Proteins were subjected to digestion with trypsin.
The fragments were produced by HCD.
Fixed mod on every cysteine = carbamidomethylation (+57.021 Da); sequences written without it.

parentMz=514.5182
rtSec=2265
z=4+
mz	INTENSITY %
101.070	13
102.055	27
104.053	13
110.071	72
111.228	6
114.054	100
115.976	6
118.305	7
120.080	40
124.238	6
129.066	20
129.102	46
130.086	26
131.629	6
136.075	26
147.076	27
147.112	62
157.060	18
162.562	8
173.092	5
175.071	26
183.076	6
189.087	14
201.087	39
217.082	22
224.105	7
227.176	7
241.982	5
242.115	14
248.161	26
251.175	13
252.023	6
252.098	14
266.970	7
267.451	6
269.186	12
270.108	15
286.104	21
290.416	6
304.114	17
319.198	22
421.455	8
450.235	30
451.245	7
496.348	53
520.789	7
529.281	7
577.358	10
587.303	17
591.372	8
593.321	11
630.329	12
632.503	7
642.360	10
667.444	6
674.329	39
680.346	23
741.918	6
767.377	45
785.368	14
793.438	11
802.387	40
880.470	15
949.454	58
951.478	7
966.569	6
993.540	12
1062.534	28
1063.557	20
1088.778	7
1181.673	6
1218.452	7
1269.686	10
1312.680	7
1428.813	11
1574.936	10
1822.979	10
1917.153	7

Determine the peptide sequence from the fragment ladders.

The precursor's neutral mass is 2054.044 Da, given m/z 514.5182 and charge 4+.

Stepping through the y ions from the C-terminus, beginning from water plus a proton (19.018):
y1 147.112: +128.094 = K
y2 248.161: +101.049 = T
y3 319.198: +71.037 = A
y4 450.235: +131.037 = M
y5 587.303: +137.068 = H
y6 674.329: +87.026 = S
y7 802.387: +128.058 = Q
y8 949.454: +147.067 = F
y9 1062.534: +113.080 = L/I
y11 1312.680: +250.146 = possibly H + L/I (order not shown)
The last y ion falls 742.37 short of MH+, which corresponds to residues left unassigned

In the b series, reading runs from the N-terminus and begins at a proton (1.007):
b1 114.054: +113.047 = A with the terminal +42.01
b2 201.087: +87.033 = S

The complement of y 1312.680 lies 542.29 from b 201.087: residues left unassigned

Reading, N- to C-terminus: [Acetyl]-AS<gap 542.29><gap 250.146>LFQSHMATK (unresolved stretches are given as masses). Any L could be I.

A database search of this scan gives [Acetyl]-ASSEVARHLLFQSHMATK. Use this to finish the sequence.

542.29: SEVAR, 542.281 by calculation
250.146: HL, 250.143 by calculation
Calculated mass 2054.037 Da; observed 2054.044 Da.

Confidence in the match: 0.99
Peak identities: b1 at 114.054; immonium H at 110.071; y1 at 147.112; y8 at 949.454; y1-H2O at 129.102; y7 at 802.387; immonium F at 120.080; y6 at 674.329; b2 at 201.087; y4 at 450.235; y9 at 1062.534; internal-SS-CO at 147.076; immonium E at 102.055; y2 at 248.161; y1-NH3 at 130.086; internal-SS at 175.071; internal-SE at 217.082; y3 at 319.198; internal-SSE-H2O at 286.104; internal-SS-H2O at 157.060; internal-SSE at 304.114; y5 at 587.303; b3-H2O at 270.108; y7-NH3 at 785.368; internal-SE-CO at 189.087; immonium M at 104.053; immonium Q at 101.070; internal-LL at 227.176; y11 at 1312.680; b2-H2O at 183.076; a2 at 173.092